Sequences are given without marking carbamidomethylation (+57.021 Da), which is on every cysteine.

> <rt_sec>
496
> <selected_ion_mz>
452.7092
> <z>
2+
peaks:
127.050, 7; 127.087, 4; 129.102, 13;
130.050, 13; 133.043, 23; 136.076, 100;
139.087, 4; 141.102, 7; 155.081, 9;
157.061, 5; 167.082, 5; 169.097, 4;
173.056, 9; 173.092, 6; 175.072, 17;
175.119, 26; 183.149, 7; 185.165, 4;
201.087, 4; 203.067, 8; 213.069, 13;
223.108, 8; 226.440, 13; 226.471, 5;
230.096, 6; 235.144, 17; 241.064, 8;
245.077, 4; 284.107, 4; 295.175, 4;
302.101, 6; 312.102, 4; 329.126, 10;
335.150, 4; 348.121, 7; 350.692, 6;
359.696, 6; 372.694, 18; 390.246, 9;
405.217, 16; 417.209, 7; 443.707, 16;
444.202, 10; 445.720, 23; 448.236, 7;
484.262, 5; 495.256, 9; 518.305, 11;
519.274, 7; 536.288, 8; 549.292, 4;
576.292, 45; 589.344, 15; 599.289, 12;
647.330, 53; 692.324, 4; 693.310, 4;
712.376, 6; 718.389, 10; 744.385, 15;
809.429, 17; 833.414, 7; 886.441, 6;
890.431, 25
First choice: CPAGALCR (0.99)
Intensity explained: 31% | Bond coverage: 7 of 7 | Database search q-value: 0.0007 | Taxon: Homo sapiens
Ion assignments: 133.043 is a1, 175.119 is y1, 230.096 is a2, 329.126 is b3, 335.150 is y2, 372.694 is y7(2+), 443.707 is precursor-H2O(2+), 444.202 is precursor-NH3(2+), 448.236 is y3, 519.274 is y4, 576.292 is y5, 647.330 is y6, 744.385 is y7

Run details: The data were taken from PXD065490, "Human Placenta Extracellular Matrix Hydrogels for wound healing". The biological material was derived from Homo sapiens. Experimental condition: material: decellularized placental extracellular matrix. Proteolysis was carried out with trypsin. Instrument = Orbitrap Exploris 480.